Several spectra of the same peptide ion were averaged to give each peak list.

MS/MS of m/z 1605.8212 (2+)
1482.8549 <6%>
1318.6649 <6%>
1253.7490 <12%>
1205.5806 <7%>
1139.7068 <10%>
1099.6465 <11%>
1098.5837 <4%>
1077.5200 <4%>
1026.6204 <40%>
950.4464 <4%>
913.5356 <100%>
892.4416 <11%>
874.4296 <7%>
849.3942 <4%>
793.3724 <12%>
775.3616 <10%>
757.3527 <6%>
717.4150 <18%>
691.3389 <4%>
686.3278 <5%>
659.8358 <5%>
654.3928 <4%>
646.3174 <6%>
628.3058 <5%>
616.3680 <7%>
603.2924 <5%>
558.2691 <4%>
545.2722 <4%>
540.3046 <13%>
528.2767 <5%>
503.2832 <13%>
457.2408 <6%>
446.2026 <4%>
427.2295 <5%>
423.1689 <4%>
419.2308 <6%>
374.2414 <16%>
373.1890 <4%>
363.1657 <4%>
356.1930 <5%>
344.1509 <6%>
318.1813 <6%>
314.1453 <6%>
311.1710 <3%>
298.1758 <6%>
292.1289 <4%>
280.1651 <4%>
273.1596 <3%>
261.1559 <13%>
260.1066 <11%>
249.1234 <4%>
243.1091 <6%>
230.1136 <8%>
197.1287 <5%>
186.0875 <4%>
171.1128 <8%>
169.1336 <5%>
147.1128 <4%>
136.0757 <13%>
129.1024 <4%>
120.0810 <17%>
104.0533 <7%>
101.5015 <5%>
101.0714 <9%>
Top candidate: AFTGSTEVGQQIM[Oxidation]QYATQNIIPVTLELGGK
P(correct): 0.90
Modified residues: oxidation on M13
Molecular formula: C141H228N36O47S
Cleavages seen: 12 of 29
Matched peaks: [(913.5356, "y9+"), (1026.6204, "y10+"), (717.4150, "y7+"), (120.0810, "immonium F"), (374.2414, "y4+"), (136.0757, "immonium Y"), (261.1559, "y3+"), (540.3046, "int(PVTLE)"), (503.2832, "y5+"), (793.3724, "b8+"), (1253.7490, "y12+"), (775.3616, "b8-H2O+"), (1139.7068, "y11+"), (101.0714, "immonium Q"), (171.1128, "int(LG)"), (230.1136, "int(TQ)"), (616.3680, "y6+"), (104.0533, "immonium M"), (298.1758, "int(PVT)"), (344.1509, "int(TQN)"), (314.1453, "int(GQQ)"), (457.2408, "int(TQNI)"), (243.1091, "int(QN)"), (1482.8549, "y14+"), (169.1336, "int(PV-CO)"), (197.1287, "int(PV)"), (427.2295, "int(GQQI)"), (356.1930, "int(QNI)"), (129.1024, "y1-H2O+"), (249.1234, "int(FT)"), (280.1651, "int(PVT-H2O)"), (186.0875, "int(GQ)"), (363.1657, "int(QYA)"), (446.2026, "b5-H2O+"), (292.1289, "int(QY)"), (147.1128, "y1+")]

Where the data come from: The sample under study is from Escherichia coli. Fragment ions were generated by HCD.